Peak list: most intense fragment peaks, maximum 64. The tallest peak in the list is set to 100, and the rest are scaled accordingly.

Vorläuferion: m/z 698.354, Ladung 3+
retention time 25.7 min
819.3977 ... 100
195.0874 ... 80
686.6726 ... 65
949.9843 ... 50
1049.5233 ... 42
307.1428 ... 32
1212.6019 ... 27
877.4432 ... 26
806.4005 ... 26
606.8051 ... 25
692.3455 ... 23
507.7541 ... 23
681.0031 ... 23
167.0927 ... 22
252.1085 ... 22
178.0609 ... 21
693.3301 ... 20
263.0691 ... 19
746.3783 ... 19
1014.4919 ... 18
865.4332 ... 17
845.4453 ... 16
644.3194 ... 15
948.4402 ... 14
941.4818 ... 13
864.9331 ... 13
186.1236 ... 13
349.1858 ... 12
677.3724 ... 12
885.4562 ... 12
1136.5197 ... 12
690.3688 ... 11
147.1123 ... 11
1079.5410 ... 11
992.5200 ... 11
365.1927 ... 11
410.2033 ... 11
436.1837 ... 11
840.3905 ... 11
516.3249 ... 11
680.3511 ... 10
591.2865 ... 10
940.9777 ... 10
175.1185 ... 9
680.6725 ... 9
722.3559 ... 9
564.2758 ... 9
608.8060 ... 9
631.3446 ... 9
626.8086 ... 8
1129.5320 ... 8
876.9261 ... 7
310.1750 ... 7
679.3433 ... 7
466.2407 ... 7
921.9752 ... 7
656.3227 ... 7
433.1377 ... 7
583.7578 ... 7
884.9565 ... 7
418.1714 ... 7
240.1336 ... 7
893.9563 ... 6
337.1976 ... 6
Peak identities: y1 +K = 147.1123; y2 +C[Carbamidomethyl] = 307.1428; y3 +E = 436.1837; y4 +K = 564.2758; y5 +E = 693.3301; y6 +L = 806.4005; y7 +A = 877.4432; y8 +H = 1014.4919; y8^2 = 507.7541; y9 +D = 1129.5320; y14^2 = 864.9331; y16^2 +GL = 949.9843; y17^3 +H = 679.3433; b2 +GH = 195.0874; b3 +G = 252.1085; b4 +L = 365.1927; b5 +T = 466.2407; b10 = 1079.5410; b11^2 +H = 608.8060; b12^2 +A = 644.3194; b16^2 = 893.9563; y3-H2O = 418.1714; y16-H2O^2 = 940.9777; b16-H2O^2 = 884.9565; a2 = 167.0927; a4 = 337.1976; parent-H2O^3 = 692.3455; y14^2 13C = 865.4332; b16-H2O^2 13C = 885.4562; y16-H2O^2 13C = 941.4818
Candidate: GHGLTQKELDHALEKEC[Carbamidomethyl]K (prob. 0.99)
PTMs: carbamidomethylation on C17
Intensity explained: 48%
Backbone bonds with an ion: 14 of 17
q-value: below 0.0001
Neutral mass: 2092.040 Da

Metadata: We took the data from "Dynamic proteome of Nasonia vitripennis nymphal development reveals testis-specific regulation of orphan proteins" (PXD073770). organism=Nasonia vitripennis. The proteins were cleaved with trypsin. Which instrument? Q Exactive HF.